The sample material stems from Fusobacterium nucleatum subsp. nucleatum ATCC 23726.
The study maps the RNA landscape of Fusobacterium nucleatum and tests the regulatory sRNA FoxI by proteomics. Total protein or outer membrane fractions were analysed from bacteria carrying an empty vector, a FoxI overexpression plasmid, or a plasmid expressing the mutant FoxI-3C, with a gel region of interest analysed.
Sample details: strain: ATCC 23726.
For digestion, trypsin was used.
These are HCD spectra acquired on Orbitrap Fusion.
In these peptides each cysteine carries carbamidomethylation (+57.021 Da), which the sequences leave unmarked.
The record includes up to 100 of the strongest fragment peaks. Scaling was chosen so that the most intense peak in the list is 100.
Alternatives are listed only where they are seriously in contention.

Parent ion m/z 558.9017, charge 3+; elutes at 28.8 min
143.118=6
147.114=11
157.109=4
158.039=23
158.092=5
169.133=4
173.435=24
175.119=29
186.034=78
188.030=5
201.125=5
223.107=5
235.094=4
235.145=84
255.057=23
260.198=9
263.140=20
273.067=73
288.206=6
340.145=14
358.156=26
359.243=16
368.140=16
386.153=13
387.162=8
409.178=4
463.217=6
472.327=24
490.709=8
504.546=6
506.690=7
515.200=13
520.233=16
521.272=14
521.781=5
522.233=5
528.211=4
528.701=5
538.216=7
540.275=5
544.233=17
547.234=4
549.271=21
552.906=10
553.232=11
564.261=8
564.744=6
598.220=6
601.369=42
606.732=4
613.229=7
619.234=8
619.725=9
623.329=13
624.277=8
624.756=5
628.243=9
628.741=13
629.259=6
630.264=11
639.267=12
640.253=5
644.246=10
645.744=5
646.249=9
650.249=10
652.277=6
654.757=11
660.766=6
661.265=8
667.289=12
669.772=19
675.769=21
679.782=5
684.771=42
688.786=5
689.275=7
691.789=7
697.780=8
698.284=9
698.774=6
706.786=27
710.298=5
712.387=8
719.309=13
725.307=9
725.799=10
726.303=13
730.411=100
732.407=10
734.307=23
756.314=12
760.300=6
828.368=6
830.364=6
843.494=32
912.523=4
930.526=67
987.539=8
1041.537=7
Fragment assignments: {"175.119": "y1", "463.217": "y4", "520.233": "y5", "830.364": "y7", "650.249": "y11²⁺", "706.786": "y12²⁺", "756.314": "y13²⁺", "504.546": "y13³⁺", "263.140": "b2", "157.109": "y1-H2O", "158.092": "y1-NH3", "697.780": "y12-H2O²⁺", "235.145": "a2", "552.906": "precursor-H2O³⁺", "553.232": "precursor-NH3³⁺", "698.284": "y12-H2O²⁺ isotope"}
Leading candidate: YVLNETSYFGAGCR, carrying a calcium ion in place of two protons (+37.947 Da) at an undetermined site [75%]